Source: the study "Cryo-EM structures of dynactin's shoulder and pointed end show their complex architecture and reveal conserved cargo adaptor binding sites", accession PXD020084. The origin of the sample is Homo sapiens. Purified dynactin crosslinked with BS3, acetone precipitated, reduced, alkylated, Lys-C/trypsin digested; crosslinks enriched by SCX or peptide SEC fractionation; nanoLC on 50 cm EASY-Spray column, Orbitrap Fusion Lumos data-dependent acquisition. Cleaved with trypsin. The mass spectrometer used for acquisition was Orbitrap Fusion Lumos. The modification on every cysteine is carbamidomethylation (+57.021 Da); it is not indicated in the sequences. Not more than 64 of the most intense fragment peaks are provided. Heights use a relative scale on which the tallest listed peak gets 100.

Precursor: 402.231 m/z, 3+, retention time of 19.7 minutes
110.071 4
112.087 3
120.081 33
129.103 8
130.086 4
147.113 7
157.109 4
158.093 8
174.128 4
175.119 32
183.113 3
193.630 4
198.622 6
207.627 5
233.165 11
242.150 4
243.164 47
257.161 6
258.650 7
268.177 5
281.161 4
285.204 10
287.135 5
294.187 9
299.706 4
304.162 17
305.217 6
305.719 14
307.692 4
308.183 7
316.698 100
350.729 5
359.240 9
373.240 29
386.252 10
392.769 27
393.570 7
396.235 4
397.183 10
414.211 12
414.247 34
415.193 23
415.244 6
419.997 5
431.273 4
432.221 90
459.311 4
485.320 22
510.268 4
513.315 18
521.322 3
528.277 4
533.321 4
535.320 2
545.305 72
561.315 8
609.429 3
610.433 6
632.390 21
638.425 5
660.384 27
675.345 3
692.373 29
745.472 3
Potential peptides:
#1 RKEVFIQER (very high, 99%)
Mods: none | Elemental formula: C53H89N17O15 | Theoretical neutral mass: 1203.6724 Da | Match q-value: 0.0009 | Precursor neutral mass: 1203.671 Da
Labelled peaks:
* 112.087 = imm. R-17
* 120.081 = imm. F
* 157.109 = y1-18
* 158.093 = y1-17
* 175.119 = y1
* 198.622 = b3-18^2
* 207.627 = b3^2
* 242.150 = int IQ
* 257.161 = b4^2
* 268.177 = b2-17
* 285.204 = b2
* 287.135 = y2-17
* 304.162 = y2
* 386.252 = a3
* 414.211 = y3-18
* 414.247 = b3
* 415.193 = y3-17
* 432.221 = y3
* 485.320 = a4
* 513.315 = b4
* 528.277 = y4-17
* 545.305 = y4
* 632.390 = a5
* 660.384 = b5
* 675.345 = y5-17
* 692.373 = y5